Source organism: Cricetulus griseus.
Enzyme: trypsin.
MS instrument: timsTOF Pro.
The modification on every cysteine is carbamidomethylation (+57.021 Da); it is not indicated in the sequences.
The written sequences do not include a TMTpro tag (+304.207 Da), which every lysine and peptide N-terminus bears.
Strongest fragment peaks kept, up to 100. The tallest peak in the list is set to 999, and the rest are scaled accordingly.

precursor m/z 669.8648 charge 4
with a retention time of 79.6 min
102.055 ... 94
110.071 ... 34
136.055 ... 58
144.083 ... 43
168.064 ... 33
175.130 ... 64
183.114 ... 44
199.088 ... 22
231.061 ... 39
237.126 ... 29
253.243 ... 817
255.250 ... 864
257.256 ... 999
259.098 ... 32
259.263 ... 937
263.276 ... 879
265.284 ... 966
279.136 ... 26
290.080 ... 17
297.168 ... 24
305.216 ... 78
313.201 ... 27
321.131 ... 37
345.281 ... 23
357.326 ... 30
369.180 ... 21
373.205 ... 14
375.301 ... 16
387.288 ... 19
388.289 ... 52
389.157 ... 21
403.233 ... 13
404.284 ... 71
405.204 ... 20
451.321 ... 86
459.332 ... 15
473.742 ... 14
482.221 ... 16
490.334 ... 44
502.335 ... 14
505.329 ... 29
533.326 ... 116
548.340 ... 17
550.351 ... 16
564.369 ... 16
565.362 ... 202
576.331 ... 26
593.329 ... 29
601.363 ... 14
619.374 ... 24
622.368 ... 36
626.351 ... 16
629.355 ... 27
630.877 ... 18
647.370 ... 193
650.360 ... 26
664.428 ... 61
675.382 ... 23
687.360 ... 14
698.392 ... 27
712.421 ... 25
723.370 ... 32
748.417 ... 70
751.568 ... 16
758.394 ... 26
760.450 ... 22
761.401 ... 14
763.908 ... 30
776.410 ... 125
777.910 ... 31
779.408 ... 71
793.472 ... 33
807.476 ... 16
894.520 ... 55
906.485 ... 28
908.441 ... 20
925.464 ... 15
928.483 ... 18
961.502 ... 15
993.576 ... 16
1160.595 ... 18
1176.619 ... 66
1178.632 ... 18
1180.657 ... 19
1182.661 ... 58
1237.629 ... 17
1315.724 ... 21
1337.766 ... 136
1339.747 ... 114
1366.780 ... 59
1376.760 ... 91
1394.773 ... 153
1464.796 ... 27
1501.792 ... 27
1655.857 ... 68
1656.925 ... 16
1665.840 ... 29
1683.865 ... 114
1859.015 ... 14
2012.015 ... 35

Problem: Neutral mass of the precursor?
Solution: 2675.430 Da, found by subtracting 1.00728 from the m/z and multiplying the difference by 4.

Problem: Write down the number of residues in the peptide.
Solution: The peptide is 15 residues long.

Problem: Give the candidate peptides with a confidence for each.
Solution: VENEEGKCEVTEVNK
Confidence in the match: very strong

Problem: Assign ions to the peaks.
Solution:
mz,ion
565.362,y(2)
647.370,b(3)
1394.773,b(7)
776.410,b(4)
533.326,b(2)
1683.865,b(9)
102.055,E immonium
1376.760,b(7)-H2O
451.321,y(1)
305.216,intact tag
404.284,b(1)
748.417,a(4)
1655.857,a(9)
664.428,y(3)
1366.780,a(7)
894.520,y(5)
793.472,y(4)
777.910,b(8)(2+)
1665.840,b(9)-H2O
505.329,a(2)
629.355,b(3)-H2O
758.394,y(14)(3+)
619.374,a(3)
548.340,y(2)-NH3
993.576,y(6)

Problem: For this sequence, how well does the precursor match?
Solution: Referenced to the computed m/z of 669.8637, the error is +1.6 ppm.

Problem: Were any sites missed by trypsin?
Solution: Yes, 1; the enzyme did not cut after K7.

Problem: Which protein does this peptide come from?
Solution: Activator of 90 kDa heat shock protein ATPase homolog 1 (Ahsa1, G3H638), residues 49 to 63.

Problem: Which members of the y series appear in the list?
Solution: y1, y2, y3, y4, y5, y6 and y14.